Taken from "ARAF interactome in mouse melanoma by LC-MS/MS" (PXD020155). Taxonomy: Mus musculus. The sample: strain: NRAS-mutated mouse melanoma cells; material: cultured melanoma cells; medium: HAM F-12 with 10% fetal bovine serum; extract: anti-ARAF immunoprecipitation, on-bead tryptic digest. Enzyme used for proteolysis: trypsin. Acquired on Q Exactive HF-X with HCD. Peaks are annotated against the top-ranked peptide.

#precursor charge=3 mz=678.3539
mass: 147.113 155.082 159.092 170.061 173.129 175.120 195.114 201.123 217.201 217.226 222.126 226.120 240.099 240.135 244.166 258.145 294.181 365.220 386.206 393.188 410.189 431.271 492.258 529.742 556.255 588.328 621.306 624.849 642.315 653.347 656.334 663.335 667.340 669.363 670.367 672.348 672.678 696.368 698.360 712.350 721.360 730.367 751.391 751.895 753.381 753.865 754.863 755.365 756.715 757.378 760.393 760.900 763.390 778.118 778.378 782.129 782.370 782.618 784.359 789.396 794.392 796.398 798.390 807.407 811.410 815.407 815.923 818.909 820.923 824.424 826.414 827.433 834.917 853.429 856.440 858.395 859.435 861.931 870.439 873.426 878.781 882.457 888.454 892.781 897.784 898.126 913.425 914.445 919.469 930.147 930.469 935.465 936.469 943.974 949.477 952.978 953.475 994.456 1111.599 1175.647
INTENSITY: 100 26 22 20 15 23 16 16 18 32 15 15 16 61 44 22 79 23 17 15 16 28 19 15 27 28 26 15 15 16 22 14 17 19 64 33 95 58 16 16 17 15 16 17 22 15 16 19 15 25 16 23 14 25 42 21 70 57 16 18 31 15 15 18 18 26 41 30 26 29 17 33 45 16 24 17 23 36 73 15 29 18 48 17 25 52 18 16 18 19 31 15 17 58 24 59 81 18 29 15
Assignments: 147.113 is y1, 240.135 is b2-H2O, 258.145 is b2, 294.181 is y2, 365.220 is y3, 386.206 is b3, 431.271 is y7++, 588.328 is y10++, 642.315 is b5, 672.348 is prec-H2O+++, 672.678 is prec-NH3+++, 696.368 is y12++, 712.350 is b12-H2O++, 721.360 is b12++, 751.391 is y13-H2O++, 751.895 is y13-NH3++, 760.393 is y13++, 760.900 is y13++ M+1, 778.378 is b13++, 815.923 is y14-NH3++, 824.424 is y14++, 826.414 is b14-NH3++, 834.917 is b14++, 858.395 is b7, 861.931 is b15-NH3++, 870.439 is b15++, 888.454 is y15++, 935.465 is b16-NH3++, 943.974 is b16++, 952.978 is y16++, 953.475 is y16++ M+1, 1175.647 is y10
ID: KEQQQSEANELRNLAFK
Assignment confidence: 99%
PTMs: none | Formula: C86H141N27O30 | Monoisotopic mass: 2032.0338 Da | Share of listed intensity explained: 44% | Cleavages seen: 12 of 16 | Organism: Mus musculus | Order not fixed by the main ion series: S6-E7, A8-E10, L11-R12